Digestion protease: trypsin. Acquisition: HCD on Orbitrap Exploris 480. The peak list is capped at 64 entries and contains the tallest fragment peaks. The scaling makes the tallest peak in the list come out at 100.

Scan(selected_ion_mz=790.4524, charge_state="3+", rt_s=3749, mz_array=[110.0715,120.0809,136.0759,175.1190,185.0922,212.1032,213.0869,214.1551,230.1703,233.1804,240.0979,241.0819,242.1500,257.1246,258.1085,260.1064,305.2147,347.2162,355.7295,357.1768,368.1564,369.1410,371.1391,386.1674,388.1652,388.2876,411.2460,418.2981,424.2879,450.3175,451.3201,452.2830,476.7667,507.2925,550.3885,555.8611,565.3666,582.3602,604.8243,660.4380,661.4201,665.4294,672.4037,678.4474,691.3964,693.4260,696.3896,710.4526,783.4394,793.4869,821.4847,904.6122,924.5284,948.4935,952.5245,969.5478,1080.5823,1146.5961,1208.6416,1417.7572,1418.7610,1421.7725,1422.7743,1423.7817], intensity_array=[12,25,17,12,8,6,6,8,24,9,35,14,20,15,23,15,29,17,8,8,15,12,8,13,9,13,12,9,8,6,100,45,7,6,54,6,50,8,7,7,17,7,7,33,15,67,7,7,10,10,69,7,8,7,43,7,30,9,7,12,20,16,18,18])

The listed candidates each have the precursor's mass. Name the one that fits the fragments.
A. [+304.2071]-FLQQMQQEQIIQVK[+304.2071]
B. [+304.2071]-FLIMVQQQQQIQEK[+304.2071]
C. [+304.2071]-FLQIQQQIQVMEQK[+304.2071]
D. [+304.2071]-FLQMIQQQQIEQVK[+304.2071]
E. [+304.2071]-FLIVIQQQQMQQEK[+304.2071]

A - [+304.2071]-FLQQMQQEQIIQVK[+304.2071]. Match counts for b and y ions: 11 for A, 4 for B, 4 for C, 6 for D and 4 for E.

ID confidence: very strong, 99%
Annotated peaks:
immonium F: 120.0809
int LQ-CO: 214.1551
int QE-H2O: 240.0979
int LQ: 242.1500
int QQ: 257.1246
int QE: 258.1085
int QM: 260.1064
tag ion: 305.2147
int QQE-H2O: 368.1564
int QQE: 386.1674
int QQM: 388.1652
a1: 424.2879
y1: 451.3201
b1: 452.2830
y2: 550.3885
b2: 565.3666
y3-H2O: 660.4380
y3-NH3: 661.4201
a3: 665.4294
y3: 678.4474
b3: 693.4260
a4: 793.4869
b4: 821.4847
y5: 904.6122
a5: 924.5284
b5: 952.5245
b6: 1080.5823
b7: 1208.6416